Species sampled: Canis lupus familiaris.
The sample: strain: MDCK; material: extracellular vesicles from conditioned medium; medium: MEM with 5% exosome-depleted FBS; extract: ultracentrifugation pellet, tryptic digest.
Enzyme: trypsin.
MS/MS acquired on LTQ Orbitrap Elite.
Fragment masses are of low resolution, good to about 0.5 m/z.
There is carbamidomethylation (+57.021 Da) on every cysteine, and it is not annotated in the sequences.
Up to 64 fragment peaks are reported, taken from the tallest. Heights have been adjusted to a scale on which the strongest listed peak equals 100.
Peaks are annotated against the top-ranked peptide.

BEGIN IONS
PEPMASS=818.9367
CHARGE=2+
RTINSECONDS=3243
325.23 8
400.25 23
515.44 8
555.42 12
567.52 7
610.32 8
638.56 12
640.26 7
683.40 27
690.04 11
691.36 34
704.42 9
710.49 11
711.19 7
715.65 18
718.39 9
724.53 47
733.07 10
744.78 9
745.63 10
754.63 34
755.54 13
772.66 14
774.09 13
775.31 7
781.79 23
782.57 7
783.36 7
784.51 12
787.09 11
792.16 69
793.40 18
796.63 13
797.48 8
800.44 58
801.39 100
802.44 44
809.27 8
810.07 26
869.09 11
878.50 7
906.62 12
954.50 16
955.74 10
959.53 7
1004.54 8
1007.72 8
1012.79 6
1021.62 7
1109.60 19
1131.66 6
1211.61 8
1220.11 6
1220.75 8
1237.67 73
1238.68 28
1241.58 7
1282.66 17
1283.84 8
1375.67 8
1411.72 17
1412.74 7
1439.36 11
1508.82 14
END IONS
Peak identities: 400.25 is y4, 800.44 is y8, 954.50 is y10, 1211.61 is y12, 1282.66 is y13, 1411.72 is y14, 1508.82 is y15, 754.63 is y15²⁺, 683.40 is b6, 1007.72 is b10, 1237.67 is b12, 724.53 is b14²⁺, 1220.75 is b12-NH3, 810.07 is precursor-H2O²⁺, 1238.68 is b12 M+1, 1283.84 is y13 M+1, 1412.74 is y14 M+1
Ranking:
1) KPEATRPGGLTEPLNG, 0.99
Mods: none; Chemical formula: C70H117N21O24; Calculated mass: 1635.8580 Da; Precursor mass error: +0.5 ppm; Intensity explained: 38%; Cleavages seen: 9 of 15; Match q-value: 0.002; From protein: CKLF like MARVEL transmembrane domain containing 6 (CMTM6, F1PQS8); Taxon: Canis lupus; Observed mass: 1635.859 Da